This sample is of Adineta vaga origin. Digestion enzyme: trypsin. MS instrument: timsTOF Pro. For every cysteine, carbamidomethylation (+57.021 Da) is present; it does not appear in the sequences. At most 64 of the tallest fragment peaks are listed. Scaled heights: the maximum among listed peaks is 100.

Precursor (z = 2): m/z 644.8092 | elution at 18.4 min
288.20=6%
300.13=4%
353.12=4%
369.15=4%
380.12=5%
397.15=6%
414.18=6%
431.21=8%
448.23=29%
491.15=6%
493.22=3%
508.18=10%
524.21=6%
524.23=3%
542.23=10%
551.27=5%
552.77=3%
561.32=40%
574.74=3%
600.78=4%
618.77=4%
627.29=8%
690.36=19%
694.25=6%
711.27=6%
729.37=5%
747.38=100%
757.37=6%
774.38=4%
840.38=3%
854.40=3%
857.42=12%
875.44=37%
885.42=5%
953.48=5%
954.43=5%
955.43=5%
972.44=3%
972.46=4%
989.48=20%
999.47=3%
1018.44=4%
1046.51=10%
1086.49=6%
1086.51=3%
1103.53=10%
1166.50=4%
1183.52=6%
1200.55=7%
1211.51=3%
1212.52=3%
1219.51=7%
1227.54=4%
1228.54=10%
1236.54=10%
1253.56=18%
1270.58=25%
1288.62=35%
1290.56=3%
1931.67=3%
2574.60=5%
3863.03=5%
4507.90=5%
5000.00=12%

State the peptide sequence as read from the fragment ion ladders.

For precursor m/z 644.8092 and charge 2+: neutral mass 1287.604 Da.

The y-ion series, read from the C-terminus, with a start of 19.018 (water plus a proton):
y2 288.20: +269.18 = tentatively L/I + R, order unknown
y3 448.23: +160.03 = C(+57.02)
y4 561.32: +113.09 = L/I
y5 690.36: +129.04 = E
y6 747.38: +57.02 = G
y7 875.44: +128.06 = Q
y8 989.48: +114.04 = N
y9 1103.53: +114.05 = N
Step from the final y ion to the whole peptide (MH+): 185.08 = tentatively A + N, or G + Q, order unknown

We read the b series from the N-terminus, starting from a proton (1.007):
b ion 300.13: +299.12 = an unread stretch
b ion 414.18: +114.05 = N
b ion 542.23: +128.05 = Q

What the steps support is <185.08>NNQGELC<269.18>; they leave the rest open. I and L are not distinguished.

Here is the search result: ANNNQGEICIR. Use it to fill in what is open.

Gap 185.08 -> AN (185.080)
Gap 269.18 -> IR (269.185)
The peptide's calculated mass is 1287.599 Da.

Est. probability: 99%
Peak annotations: y2 (288.20) | y3 (448.23) | y4 (561.32) | y5 (690.36) | y6 (747.38) | y7 (875.44) | y8 (989.48) | y9 (1103.53) | b3 (300.13) | b4 (414.18) | b5 (542.23) | y3-NH3 (431.21) | y6-H2O (729.37) | y8-NH3 (972.46) | y10-NH3 (1200.55) | y10-NH3++ (600.78) | b4-NH3 (397.15) | b7-NH3 (711.27) | parent (1288.62)